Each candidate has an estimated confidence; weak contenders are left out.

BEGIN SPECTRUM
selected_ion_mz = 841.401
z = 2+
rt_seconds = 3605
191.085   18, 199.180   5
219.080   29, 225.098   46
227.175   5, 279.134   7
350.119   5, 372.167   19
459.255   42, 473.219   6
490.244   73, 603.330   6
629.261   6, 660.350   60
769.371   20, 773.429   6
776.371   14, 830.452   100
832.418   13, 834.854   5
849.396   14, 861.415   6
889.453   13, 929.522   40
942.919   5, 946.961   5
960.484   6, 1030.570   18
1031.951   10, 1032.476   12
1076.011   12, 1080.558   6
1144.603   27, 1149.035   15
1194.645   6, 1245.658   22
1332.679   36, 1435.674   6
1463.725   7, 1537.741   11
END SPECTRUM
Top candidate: SMMSTNTVGLGLPMSR
Assignment confidence: good, 90%
Competing matches: none
Modifications: none
Formula: C68H120N20O23S3
Theoretical neutral mass: 1680.7997 Da
Taxon: Homo sapiens
Neutral mass: 1680.787 Da
Order not fixed by the main ion series: S1-M2, P13-R16
Labelled peaks:
191.09 → a2
219.08 → b2
350.12 → b3
473.22 → y4-NH3
490.24 → y4
603.33 → y5
660.35 → y6
773.43 → y7
830.45 → y8
929.52 → y9
1030.57 → y10
1144.60 → y11
1245.66 → y12
1332.68 → y13
1463.73 → y14

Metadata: Organism: Homo sapiens. Sample details: material: cell lysate tryptic digest; method: 1D RP UHPLC-MS/MS, 90 min gradient. How were the ions fragmented? By HCD.